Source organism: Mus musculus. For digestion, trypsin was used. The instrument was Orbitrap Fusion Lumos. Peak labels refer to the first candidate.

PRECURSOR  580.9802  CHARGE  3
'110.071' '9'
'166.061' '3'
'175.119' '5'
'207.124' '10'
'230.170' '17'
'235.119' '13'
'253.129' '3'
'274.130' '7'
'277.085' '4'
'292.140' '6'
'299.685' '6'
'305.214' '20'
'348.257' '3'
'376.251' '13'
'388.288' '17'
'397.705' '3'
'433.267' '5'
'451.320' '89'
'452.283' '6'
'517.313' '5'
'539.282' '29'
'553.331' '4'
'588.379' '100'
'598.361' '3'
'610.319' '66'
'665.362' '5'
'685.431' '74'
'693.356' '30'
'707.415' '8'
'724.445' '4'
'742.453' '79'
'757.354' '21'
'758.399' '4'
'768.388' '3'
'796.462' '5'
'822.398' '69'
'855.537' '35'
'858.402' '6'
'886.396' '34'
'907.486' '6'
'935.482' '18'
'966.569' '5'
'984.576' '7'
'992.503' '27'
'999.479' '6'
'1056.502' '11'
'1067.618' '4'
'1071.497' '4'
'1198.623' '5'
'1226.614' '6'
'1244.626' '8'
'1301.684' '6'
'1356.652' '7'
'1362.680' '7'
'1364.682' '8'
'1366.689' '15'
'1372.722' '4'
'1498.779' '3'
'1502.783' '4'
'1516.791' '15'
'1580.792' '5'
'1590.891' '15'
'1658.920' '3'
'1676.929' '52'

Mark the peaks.
451.320 [y1 +K(tmtpro)], 588.379 [y2 +H], 685.431 [y3 +P], 742.453 [y4 +G], 855.537 [y5 +L], 984.576 [y6 +E], 376.251 [b1 +(tmtpro)-A], 539.282 [b2 +M(diox)], 610.319 [b3 +A], 757.354 [b4 +M(ox)], 886.396 [b5 +E], 999.479 [b6 +L], 1056.502 [b7 +G], 724.445 [y4-H2O], 966.569 [y6-H2O], 1067.618 [y7-CH4SO], 1301.684 [y9-CH4SO], 693.356 [b4-CH4SO], 822.398 [b5-CH4SO], 935.482 [b6-CH4SO], 992.503 [b7-CH4SO], 1226.614 [b9-CH4SO], 348.257 [a1], 858.402 [a5], 207.124 [int PH-CO], 235.119 [int PH], 277.085 [int M(ox)E], 292.140 [int GPH], 110.071 [imm. H], 305.214 [tag ion]

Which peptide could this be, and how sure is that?
(tmtpro)-AM(diox)AM(ox)ELGPHK(tmtpro) (90%)

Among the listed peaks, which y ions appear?
y1, y2, y3, y4, y5 and y6.

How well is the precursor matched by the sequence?
With a calculated m/z of 580.9805, the error comes to -0.5 ppm.